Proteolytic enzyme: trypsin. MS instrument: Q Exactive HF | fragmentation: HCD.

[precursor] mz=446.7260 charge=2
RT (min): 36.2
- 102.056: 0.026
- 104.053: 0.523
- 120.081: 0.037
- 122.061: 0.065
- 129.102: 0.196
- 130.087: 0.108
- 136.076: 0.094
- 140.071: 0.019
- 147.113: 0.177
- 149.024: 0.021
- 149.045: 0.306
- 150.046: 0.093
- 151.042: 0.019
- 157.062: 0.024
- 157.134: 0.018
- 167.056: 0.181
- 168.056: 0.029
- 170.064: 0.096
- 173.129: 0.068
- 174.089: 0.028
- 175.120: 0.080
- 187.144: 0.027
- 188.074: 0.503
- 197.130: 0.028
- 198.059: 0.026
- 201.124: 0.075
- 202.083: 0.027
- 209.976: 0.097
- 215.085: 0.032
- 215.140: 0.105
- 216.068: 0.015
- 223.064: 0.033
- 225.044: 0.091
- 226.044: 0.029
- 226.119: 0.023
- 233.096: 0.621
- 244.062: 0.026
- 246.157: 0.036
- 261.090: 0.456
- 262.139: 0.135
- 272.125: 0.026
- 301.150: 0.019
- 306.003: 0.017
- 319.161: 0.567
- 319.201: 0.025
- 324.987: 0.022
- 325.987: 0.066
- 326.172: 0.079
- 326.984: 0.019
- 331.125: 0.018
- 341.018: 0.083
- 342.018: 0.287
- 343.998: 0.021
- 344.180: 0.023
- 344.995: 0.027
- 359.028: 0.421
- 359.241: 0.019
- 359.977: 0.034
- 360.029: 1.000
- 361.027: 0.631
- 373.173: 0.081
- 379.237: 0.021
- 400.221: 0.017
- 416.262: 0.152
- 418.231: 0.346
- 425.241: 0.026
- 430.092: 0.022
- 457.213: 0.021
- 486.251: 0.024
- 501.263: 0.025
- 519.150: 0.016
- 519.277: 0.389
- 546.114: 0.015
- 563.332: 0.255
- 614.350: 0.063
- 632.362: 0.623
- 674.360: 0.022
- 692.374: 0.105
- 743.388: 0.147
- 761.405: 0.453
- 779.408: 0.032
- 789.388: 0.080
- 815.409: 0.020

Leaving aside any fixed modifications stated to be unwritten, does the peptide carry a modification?
No, there is none to report.

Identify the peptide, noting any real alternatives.
1) MELTVGDK, secure

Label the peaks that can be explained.
147.113 -> y(1); 262.139 -> y(2); 319.161 -> y(3); 418.231 -> y(4); 519.277 -> y(5); 632.362 -> y(6); 761.405 -> y(7); 261.090 -> b(2); 129.102 -> y(1)-H2O; 130.087 -> y(1)-NH3; 301.150 -> y(3)-H2O; 400.221 -> y(4)-H2O; 501.263 -> y(5)-H2O; 614.350 -> y(6)-H2O; 743.388 -> y(7)-H2O; 457.213 -> b(4)-H2O; 233.096 -> a(2); 173.129 -> internal TV-CO; 187.144 -> internal LT-CO; 197.130 -> internal LT-H2O; 201.124 -> internal TV; 215.140 -> internal LT; 272.125 -> internal VGD; 326.172 -> internal ELT-H2O; 344.180 -> internal ELT; 373.173 -> internal TVGD; 102.056 -> imm(E); 104.053 -> imm(M)

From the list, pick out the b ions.
b2.

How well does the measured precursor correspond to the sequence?
The m/z should be 446.7259 in theory, so the error is +0.3 ppm.